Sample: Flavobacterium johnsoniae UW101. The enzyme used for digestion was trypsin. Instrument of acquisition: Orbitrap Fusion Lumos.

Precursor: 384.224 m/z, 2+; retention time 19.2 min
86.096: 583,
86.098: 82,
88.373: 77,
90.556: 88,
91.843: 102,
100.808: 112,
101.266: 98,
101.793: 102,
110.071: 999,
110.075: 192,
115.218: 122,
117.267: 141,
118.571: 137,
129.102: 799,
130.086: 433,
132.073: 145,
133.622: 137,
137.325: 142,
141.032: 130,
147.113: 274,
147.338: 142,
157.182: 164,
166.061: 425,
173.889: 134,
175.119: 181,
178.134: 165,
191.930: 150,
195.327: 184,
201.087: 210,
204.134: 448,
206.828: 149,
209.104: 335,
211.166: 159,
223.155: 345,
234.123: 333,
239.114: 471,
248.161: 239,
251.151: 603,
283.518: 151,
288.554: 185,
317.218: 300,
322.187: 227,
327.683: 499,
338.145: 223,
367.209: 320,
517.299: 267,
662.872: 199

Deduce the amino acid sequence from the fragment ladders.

A precursor at m/z 384.224 with charge 2+ means a neutral mass of 766.433 Da.

Reading from the C-terminal end, the y series starts at water plus a proton (19.018):
y1 147.113: +128.095 = K
y2 204.134: +57.021 = G
y3 317.218: +113.084 = L/I
y5 517.299: +200.081 = perhaps A + E (order unknown)
MH+ minus the last y ion: 250.14 = perhaps H + L/I (order unknown)

With a proton (1.007) as the starting point, the b ladder from the N-terminus reads:
b2 251.151: +250.144 = perhaps H + L/I (order unknown)
b3 322.187: +71.036 = A

From b 322.187, y 317.218 and the neutral mass: 129.04 = E

That gives <gap 250.144>AELGK; these steps do not settle the rest. I and L are not distinguished.

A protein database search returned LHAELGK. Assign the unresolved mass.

LH accounts for the 250.144 gap (calc. 250.143).
Total: 766.434 Da calculated, 766.433 Da from the precursor.

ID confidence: secure
Peak labels:
y1: 147.11
y2: 204.13
y3: 317.22
y5: 517.30
y6^2+: 327.68
b2: 251.15
b3: 322.19
y1-H2O: 129.10
y1-NH3: 130.09
a2: 223.16
AE internal: 201.09
HA internal: 209.10
HAE internal: 338.15
imm L/I: 86.10
imm H: 110.07